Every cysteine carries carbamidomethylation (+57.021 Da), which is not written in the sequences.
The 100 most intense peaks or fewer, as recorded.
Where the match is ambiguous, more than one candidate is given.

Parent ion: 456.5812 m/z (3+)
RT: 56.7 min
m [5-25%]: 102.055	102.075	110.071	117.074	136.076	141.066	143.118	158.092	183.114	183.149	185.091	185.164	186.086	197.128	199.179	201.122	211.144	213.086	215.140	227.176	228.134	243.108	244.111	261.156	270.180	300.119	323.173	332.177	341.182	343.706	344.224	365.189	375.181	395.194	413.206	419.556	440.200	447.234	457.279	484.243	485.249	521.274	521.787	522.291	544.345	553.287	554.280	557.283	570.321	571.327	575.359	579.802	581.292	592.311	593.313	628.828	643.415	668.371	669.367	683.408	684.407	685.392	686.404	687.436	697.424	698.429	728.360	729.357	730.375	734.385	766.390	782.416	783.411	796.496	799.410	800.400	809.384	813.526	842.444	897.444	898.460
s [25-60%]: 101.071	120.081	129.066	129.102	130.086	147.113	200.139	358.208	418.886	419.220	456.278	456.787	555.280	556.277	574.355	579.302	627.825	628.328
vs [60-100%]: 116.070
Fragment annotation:
mz,ion
129.102,y1-18
147.113,y1
418.886,y11^3
419.220,y11^3 isotope
627.825,y11^2
358.208,y3
130.086,y1-17
579.302,y10^2
628.328,y11^2 isotope
110.071,Imm-H
485.249,internal LHAY
579.802,y10^2 isotope
592.311,y5
521.787,y9^2
136.076,Imm-Y
842.444,y7
419.556,y11^3 2nd isotope
183.149,a2
211.144,b2
521.274,y4
522.291,y9^2 isotope
300.119,internal PDS
628.828,y11^2 2nd isotope
413.206,b4
593.313,y5 isotope
261.156,y2
395.194,b4-18
341.182,y3-17
365.189,y6^2
Top hit: IPDSILHAYPNK (confident, 99%)
Modified residues: none | Calculated monoisotopic mass: 1366.7245 Da | Precursor mass error: -2.0 ppm | Explained intensity: 33% | Protein match: Phosphoribosylglycinamide formyltransferase (purN, A0A6N2X1C5) | Location: 89-100 | Species: Bacteroides intestinalis

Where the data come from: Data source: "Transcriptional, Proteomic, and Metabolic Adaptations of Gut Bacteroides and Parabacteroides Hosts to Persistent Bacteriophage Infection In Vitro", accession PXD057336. The proteins were cleaved with trypsin. Acquisition details: instrument Orbitrap Exploris 480, fragmentation HCD.